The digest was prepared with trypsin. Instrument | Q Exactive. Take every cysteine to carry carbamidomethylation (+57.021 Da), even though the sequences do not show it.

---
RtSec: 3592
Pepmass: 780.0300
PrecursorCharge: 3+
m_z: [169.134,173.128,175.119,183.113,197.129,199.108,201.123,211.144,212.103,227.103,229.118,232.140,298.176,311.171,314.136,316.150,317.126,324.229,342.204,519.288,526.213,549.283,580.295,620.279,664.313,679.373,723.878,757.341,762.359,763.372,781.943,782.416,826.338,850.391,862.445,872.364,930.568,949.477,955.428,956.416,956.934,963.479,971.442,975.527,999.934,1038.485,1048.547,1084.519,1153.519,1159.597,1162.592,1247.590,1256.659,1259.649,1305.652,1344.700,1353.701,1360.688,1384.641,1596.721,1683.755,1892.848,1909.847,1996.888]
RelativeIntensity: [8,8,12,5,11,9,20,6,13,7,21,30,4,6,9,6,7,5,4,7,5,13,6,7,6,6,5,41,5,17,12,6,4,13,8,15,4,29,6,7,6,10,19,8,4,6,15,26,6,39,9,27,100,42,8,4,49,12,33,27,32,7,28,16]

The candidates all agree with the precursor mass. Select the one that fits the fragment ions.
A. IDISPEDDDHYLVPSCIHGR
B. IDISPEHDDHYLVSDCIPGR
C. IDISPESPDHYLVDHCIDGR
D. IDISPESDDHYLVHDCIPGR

C fits best.

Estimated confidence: 99%
What each peak is: 757.341 is y6, 1384.641 is y11, 1683.755 is y14, 232.140 is y2, 1909.847 is y16, 1247.590 is y10, 1596.721 is y13, 1084.519 is y9, 229.118 is b2, 201.123 is a2, 971.442 is y8, 1996.888 is y17, 872.364 is y7, 175.119 is y1, 314.136 is int SPE, 620.279 is y5, 316.150 is int DIS, 955.428 is y16 2+, 526.213 is int PESPD, 342.204 is b3
Probable co-eluting peptide: VPTPNVSVVDLTCR [z=2] - 197.129 is b2, 298.176 is b3, 549.283 is y4, 664.313 is y5, 763.372 is y6, 862.445 is y7, 949.477 is y8, 1048.547 is y9, 1162.592 is y10, 1360.688 is y12